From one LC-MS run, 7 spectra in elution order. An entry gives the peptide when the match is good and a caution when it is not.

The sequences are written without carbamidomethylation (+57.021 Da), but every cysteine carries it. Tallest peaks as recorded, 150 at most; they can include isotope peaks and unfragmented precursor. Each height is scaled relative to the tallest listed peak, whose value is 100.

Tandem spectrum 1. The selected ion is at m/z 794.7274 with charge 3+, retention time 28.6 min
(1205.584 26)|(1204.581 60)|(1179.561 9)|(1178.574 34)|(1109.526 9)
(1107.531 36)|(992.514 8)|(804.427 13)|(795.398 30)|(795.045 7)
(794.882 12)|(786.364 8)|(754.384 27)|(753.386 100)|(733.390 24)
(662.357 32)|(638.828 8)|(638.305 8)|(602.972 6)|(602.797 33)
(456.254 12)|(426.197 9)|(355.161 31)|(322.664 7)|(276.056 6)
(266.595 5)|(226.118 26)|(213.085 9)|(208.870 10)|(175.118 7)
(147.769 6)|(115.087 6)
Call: (ac)-SRVAPAEPQEAPDSTAAGGSASKR (unlikely)
Precursor neutral mass: 2381.160 Da
Ions assigned:
- 753.386: b7
- 1204.581: y13
- 1107.531: b10
- 1178.574: b11
- 602.797: y13^2
- 662.357: y7
- 355.161: int. EPQ
- 754.384: b7+i
- 226.118: int. PQ
- 1205.584: y13+i
- 733.390: y8
- 804.427: y9
- 456.254: b4
- 426.197: int. AEPQ
- 213.085: int. PD
- 992.514: y11
- 175.118: y1

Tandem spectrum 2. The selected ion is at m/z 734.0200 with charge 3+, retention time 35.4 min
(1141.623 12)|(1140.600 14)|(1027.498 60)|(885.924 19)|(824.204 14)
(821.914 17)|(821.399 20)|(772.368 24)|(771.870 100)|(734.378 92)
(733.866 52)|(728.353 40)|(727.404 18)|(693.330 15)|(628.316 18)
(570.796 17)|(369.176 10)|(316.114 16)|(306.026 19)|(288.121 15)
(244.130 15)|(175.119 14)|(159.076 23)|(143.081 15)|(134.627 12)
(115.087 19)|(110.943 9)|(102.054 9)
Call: AATGEEVSAEDLGGADLHCR(me)K (likely)
Precursor neutral mass: 2199.038 Da
Ions assigned:
- 771.870: y14^2
- 1027.498: y9
- 728.353: y13^2
- 772.368: y14^2+i
- 159.076: int. TG
- 821.399: y15^2
- 885.924: y16^2
- 115.087: a2
- 628.316: y11^2
- 727.404: y5
- 570.796: y10^2
- 316.114: int. GEE
- 244.130: b3
- 288.121: int. TGE
- 143.081: b2
- 1140.600: y10
- 102.054: Imm-E

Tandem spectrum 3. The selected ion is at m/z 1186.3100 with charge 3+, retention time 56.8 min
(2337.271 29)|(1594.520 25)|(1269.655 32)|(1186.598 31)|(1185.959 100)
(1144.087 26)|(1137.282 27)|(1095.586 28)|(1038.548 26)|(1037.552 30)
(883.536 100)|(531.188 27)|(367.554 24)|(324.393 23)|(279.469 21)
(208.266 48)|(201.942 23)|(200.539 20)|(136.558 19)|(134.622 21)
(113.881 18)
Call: IGPSEVENALMKHPAVVETAVISSPDPVRGEVVK selected as M+2 (possible)
Precursor neutral mass: 3555.908 Da (M+2 peak)
Ions assigned:
- 883.536: y8
- 1269.655: b12
- 1037.552: b20^2

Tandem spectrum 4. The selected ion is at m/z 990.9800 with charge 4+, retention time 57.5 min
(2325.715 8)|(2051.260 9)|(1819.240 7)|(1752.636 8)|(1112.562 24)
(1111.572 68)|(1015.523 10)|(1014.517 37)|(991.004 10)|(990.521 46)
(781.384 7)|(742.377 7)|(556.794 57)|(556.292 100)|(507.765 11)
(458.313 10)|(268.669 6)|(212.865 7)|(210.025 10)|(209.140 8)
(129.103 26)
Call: QNVHAHLQGTKDSYSAICSTAQRMYQSLEHELQK selected as M+2 (possible); alternatively QN(deam)VHAHLQGTKDSYSAICSTAQRMYQSLEHELQK selected as M+1 (unlikely)
Either deamidation, or the instrument picked a heavier isotope.
Precursor neutral mass: 3959.891 Da (M+2 peak)
Ions assigned for the first candidate:
- 556.292: y9^2
- 1111.572: y9
- 556.794: y9^2+i
- 129.103: y1-H2O
- 781.384: y12^2

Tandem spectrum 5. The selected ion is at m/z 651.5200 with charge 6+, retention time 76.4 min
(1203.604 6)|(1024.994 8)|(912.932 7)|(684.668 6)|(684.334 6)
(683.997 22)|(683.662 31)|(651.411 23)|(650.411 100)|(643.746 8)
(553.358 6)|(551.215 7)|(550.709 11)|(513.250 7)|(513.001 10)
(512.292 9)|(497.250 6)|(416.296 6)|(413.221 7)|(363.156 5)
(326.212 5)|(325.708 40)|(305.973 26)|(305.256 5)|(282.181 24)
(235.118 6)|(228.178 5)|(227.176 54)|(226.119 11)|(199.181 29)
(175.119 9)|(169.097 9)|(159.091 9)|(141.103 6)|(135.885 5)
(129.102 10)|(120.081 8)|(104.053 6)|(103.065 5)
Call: ILIPALMVTAEKDFVLVPQMSQHM(ox)EDWIPHLKR selected as M+2 (unlikely); alternatively ILIPALMVTAEKDFVLVPQM(ox)SQHMEDWIPHLKR selected as M+2 (unlikely)
Too few site-determining ions to place the modification firmly.
Precursor neutral mass: 3903.076 Da (M+2 peak)
Ions assigned for the first candidate:
- 227.176: b2
- 325.708: y5^2
- 683.662: y16^3
- 199.181: a2
- 282.181: int. IPA
- 683.997: y16^3+i
- 226.119: int. PQ
- 512.292: int. PALMV
- 159.091: Imm-W
- 175.119: y1
- 169.097: int. PA
- 120.081: Imm-F
- 1024.994: y16^2
- 413.221: int. PALM
- 235.118: int. PH
- 684.668: y16^3+3i
- 416.296: y3
- 684.334: y16^3+2i
- 141.103: int. PA-CO
- 553.358: y4
- 104.053: Imm-M
- 326.212: y5^2+i
- 228.178: b2+i

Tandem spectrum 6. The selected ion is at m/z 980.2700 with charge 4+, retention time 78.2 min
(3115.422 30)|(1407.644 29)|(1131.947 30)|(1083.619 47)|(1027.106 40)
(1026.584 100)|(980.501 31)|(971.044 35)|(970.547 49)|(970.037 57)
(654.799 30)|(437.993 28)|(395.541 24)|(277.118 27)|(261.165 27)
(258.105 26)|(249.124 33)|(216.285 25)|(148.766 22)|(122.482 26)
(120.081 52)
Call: FEFTPGRDTAEGVSQELISAGLVDGRDLVIVAANLQK selected as M+2 (possible)
Precursor neutral mass: 3917.051 Da (M+2 peak)
Ions assigned:
- 1026.584: y20^2
- 970.037: y19^2
- 120.081: Imm-F
- 970.547: y19^2+i
- 971.044: y19^2+2i
- 249.124: a2
- 654.799: b12^2
- 1407.644: b13
- 277.118: b2
- 258.105: int. QE

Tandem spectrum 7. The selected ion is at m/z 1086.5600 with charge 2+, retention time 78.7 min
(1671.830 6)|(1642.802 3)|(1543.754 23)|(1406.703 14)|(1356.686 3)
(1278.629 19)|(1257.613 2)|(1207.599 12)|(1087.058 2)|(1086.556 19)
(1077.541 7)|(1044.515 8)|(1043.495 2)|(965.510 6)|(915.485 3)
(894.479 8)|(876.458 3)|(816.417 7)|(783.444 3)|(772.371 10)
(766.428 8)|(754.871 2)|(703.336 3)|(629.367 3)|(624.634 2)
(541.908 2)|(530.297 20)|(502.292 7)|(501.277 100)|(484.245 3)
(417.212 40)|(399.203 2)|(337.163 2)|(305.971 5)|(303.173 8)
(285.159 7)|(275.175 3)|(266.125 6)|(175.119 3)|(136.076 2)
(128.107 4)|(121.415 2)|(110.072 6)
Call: (ac)-LFNLVHQAYEVLSDPQTR (probable)
Bonds covered: 13 of 17
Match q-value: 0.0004
Protein match: DnaJ homolog subfamily C member 11 (DNAJC11, Q9NVH1)
Taxon: Homo sapiens
Precursor neutral mass: 2171.105 Da
Ions assigned:
- 501.277: y4
- 417.212: b3
- 1543.754: y13
- 530.297: b4
- 1278.629: y11
- 1086.556: precursor^2
- 1406.703: y12
- 1207.599: y10
- 772.371: y13^2
- 894.479: b7
- 766.428: b6
- 1044.515: y9
- 303.173: b2
- 285.159: b2-H2O
- 816.417: y7
- 1077.541: precursor-H2O^2
- 965.510: b8
- 1671.830: b14
- 110.072: Imm-H
- 266.125: int. HQ
- 128.107: a1
- 703.336: y6
- 915.485: y8
- 1642.802: y14
- 1356.686: b11
- 629.367: b5
- 175.119: y1
- 876.458: b7-H2O
- 275.175: a2
- 484.245: y4-NH3
- 1087.058: precursor^2+i
- 1257.613: b10
- 399.203: b3-H2O
- 136.076: Imm-Y
- 337.163: int. HQA

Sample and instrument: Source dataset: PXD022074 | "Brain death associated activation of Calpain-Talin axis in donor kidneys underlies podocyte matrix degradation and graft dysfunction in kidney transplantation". The specimen is from Homo sapiens. Recorded for this sample: run type: fraction series; material: kidney cortex biopsy, pooled; fraction: gel slice 12. Protease used: trypsin. Acquired on Q Exactive HF.